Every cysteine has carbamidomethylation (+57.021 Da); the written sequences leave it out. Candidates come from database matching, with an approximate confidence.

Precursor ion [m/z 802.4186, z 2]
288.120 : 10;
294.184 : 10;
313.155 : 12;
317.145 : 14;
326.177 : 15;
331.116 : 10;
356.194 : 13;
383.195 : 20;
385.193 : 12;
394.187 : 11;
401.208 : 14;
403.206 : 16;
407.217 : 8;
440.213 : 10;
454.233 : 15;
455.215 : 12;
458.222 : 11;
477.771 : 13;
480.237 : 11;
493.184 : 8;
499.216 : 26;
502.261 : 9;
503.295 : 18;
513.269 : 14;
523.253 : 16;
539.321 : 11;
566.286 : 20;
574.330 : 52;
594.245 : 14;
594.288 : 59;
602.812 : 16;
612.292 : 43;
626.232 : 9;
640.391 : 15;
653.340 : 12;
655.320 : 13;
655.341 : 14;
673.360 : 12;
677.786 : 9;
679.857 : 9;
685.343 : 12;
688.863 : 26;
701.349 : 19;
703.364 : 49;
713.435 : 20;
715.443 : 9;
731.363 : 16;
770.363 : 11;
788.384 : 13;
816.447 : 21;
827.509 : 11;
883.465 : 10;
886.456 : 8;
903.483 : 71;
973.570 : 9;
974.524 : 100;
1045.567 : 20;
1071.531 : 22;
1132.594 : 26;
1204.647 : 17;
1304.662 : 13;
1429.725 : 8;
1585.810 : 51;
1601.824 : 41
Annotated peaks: 503.30 y4 | 574.33 y5 | 703.36 y6 | 816.45 y7 | 903.48 y8 | 974.52 y9 | 1045.57 y10 | 1132.59 y11 | 1304.66 y13 | 401.21 b4 | 701.35 b8 | 788.38 b9 | 1429.73 b15 | 886.46 y8-NH3 | 679.86 y14-NH3++ | 383.20 b4-H2O | 454.23 b5-H2O | 612.29 b7-H2O | 770.36 b9-H2O | 883.47 b10-H2O | 317.15 int. SAAS
Candidates, best first:
1. DIATASAASLEALQSR	confident
PTMs: none | Molecular formula: C66H114N20O26 | Monoisotopic mass: 1602.8213 Da | Error: +0.8 ppm | Matched intensity: 45% | From protein: Uncharacterized protein (CHLRE_18g749797v5, A0A2K3CNK3) | Location: 526-541 | Taxon: Chlamydomonas reinhardtii | Precursor neutral mass: 1602.823 Da

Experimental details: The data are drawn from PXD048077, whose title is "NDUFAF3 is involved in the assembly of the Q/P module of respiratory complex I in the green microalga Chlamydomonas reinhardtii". The sample was taken from Chlamydomonas reinhardtii. Recorded for this sample: material: purified mitochondria; extract: immunoprecipitation eluate. Proteins were digested with trypsin. The mass spectrometer was Q Exactive.